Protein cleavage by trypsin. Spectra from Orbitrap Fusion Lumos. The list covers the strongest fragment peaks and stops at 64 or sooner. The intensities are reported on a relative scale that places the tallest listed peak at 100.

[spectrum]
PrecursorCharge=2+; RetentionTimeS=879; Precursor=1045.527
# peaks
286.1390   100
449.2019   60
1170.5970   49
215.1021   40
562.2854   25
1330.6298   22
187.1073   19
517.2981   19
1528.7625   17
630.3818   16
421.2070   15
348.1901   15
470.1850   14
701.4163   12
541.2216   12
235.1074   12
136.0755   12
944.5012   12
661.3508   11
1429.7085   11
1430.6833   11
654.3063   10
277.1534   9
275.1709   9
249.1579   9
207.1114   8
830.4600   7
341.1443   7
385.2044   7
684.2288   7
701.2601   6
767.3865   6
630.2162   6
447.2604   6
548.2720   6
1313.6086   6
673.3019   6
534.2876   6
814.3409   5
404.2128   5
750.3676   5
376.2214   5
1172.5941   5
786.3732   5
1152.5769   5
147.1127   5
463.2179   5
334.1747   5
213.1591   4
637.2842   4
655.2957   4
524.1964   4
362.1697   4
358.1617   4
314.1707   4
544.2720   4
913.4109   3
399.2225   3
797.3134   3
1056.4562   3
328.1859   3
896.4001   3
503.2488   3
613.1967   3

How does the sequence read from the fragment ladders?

Given a precursor m/z of 1045.527 and a charge of 2+, the neutral mass equals 2089.039 Da.

The y series is read from the C-terminus and starts from water plus a proton (19.018):
y1 147.1127: +128.0949 = K
y(n) 275.1709: +128.0582 = a gap that could be Q, or A + G
y(n) 404.2128: +129.0419 = E
y(n) 517.2981: +113.0853 = L/I
y(n) 630.3818: +113.0837 = L/I
y(n) 701.4163: +71.0345 = A
y(n) 830.4600: +129.0437 = E
y(n) 944.5012: +114.0412 = N
y(n) 1170.5970: +226.0958 = a gap that could be E + P
y(n) 1330.6298: +160.0328 = C(+57.02)
y(n) 1528.7625: +198.1327 = a mass that would fit V + V
How far from the last y ion to MH+? 561.28 = an unread stretch

b-ion ladder, read starting at the N-terminus, from a single proton (1.007):
b2 215.1021: +214.0948 = a gap that could be D + V
b3 286.1390: +71.0369 = A
b4 449.2019: +163.0629 = Y
b5 562.2854: +113.0835 = L/I
b6 661.3508: +99.0654 = V

From b 661.3508, y 1330.6298 and the neutral mass: 99.07 = V

Sequence with mass gaps: <214.0948>AYLVVC(cam)<226.0958>NEALLE<128.0582>K. Each L may be isoleucine.

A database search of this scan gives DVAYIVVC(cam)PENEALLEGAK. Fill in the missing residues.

The gap of 214.0948 is DV, calculated 214.095.
The gap of 226.0958 is PE, calculated 226.095.
The gap of 128.0582 is GA, calculated 128.059.
Total: 2089.040 Da calculated, 2089.039 Da from the precursor.

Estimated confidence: 0.99
Fragment assignments: 286.14: b3, 449.20: b4, 1170.60: y11, 215.10: b2, 562.29: b5, 1330.63: y12, 187.11: a2, 517.30: y5, 1528.76: y14, 630.38: y6, 421.21: a4, 348.19: int. AYI, 470.19: int. PENE, 701.42: y7, 541.22: int. PENEA, 235.11: int. AY, 136.08: immonium Y, 944.50: y9, 661.35: b6, 654.31: int. PENEAL, 277.15: int. YI, 275.17: y3, 249.16: int. YI-28, 207.11: int. AY-28, 830.46: y8, 341.14: int. PEN, 447.26: int. VAYI, 1313.61: y12-17, 534.29: a5, 404.21: y4, 376.22: int. YIV, 1152.58: y11-18, 147.11: y1, 334.17: int. VAY, 213.16: int. IV, 314.17: int. EAL, 544.27: b5-18